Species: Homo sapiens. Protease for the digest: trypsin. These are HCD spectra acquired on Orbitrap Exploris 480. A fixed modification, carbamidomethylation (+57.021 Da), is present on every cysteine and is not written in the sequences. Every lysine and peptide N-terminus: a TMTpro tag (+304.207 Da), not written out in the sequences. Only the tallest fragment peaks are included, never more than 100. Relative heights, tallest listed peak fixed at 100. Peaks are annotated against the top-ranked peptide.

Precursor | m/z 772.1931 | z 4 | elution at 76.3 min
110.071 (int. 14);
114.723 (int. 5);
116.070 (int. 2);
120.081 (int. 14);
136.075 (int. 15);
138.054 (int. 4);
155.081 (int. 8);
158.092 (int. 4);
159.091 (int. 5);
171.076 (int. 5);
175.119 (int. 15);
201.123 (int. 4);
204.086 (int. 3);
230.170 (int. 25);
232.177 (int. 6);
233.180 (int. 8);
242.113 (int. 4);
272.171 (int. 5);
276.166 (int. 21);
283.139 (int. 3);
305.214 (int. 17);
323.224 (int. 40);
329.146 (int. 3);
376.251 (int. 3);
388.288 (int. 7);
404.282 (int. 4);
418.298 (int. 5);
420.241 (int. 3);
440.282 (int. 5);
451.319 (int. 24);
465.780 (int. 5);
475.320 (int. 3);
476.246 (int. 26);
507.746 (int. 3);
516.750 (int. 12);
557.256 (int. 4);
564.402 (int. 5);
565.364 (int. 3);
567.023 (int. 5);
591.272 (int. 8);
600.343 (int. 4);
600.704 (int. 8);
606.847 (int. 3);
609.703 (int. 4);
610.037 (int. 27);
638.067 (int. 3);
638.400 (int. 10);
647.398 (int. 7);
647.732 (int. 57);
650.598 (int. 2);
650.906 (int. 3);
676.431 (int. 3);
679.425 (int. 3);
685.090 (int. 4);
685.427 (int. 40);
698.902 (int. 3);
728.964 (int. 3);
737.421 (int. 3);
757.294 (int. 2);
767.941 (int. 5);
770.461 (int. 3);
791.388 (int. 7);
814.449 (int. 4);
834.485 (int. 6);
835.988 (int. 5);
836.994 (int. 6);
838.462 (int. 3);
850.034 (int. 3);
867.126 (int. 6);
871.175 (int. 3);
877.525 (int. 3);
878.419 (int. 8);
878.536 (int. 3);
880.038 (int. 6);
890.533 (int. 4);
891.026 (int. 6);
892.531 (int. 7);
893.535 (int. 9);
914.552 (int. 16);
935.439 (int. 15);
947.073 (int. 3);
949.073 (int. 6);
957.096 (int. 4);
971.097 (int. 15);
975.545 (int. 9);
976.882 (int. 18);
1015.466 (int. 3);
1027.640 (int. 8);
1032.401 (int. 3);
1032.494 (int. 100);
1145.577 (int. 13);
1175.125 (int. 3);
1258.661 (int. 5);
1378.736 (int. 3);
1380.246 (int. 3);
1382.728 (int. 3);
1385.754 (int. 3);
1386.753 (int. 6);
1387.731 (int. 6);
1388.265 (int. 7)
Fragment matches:
175.119,y(1)+ +R
276.166,y(2)+ +T
476.246,y(4)+ +AE
591.272,y(5)+ +D
791.388,y(7)+ +SI
878.419,y(8)+ +S
935.439,y(9)+ +G
1032.494,y(10)+ +P
516.750,y(10)++
1145.577,y(11)+ +L
1258.661,y(12)+ +L
1175.125,y(19)++
728.964,b(5)++
850.034,b(7)++ +IE
567.023,b(7)+++
914.552,b(8)++ +E
610.037,b(8)+++
971.097,b(9)++ +L
647.732,b(9)+++
1027.640,b(10)++ +L
685.427,b(10)+++
158.092,y(1)-NH3+
1015.466,y(10)-NH3+
507.746,y(10)-H2O++
767.941,prec-NH3++++
155.081,internal PG
201.123,internal SI
242.113,internal PGS
329.146,internal PGSS
557.256,internal PGSSID
305.214,intact tag
First choice: KTEGKIEELLPGSSIDAETR
Posterior probability: 99%
Also possible: none
Elemental formula: C116[13C]21H232N28[15N]6O44
Theoretical neutral mass: 3084.7488 Da
Explained intensity: 52%
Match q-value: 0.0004
Protein: Serpin B9 (SERPINB9, P50453)
Residues: 139-158
Measured neutral mass: 3084.743 Da
Residues whose order the peaks leave open: T2-K5, I6-E7, S14-I15, A17-E18